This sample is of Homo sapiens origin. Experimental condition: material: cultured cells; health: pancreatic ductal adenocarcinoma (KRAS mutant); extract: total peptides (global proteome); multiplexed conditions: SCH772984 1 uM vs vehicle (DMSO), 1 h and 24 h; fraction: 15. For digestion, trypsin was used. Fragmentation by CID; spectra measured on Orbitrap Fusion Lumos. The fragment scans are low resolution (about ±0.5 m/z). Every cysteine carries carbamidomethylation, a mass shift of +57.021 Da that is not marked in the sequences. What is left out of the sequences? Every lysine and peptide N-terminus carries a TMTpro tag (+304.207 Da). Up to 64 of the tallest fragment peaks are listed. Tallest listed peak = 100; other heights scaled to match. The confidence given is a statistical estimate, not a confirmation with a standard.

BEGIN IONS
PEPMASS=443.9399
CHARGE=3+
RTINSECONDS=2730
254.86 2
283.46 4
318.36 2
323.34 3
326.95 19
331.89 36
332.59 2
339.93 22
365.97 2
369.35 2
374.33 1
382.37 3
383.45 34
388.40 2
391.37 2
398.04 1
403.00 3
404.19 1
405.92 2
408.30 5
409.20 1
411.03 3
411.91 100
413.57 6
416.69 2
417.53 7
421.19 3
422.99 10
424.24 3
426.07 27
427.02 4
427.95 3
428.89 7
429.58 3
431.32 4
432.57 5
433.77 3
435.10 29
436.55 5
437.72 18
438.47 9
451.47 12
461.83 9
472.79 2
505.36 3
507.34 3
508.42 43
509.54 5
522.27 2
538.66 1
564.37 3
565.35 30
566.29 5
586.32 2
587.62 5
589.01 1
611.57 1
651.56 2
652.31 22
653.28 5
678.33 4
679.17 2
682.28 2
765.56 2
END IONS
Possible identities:
  TVM[Oxidation]IGGK	99%
Chemical formula: C46[13C]14H106N10[15N]4O16S
Precursor mass error: -0.3 ppm
Explained intensity: 54%
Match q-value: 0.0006
Stretches of unproven order: T1-V2
Peak labels: b3 2+ (326.95), y4 2+ (339.93), b4 2+ (383.45), b5 2+ (411.91), y1 (451.47), b2 (505.36), y2 (508.42), y2 isotope (509.54), y3 (565.35), y3 isotope (566.29), b3 (652.31), b3 isotope (653.28), y4 (678.33), y4 isotope (679.17)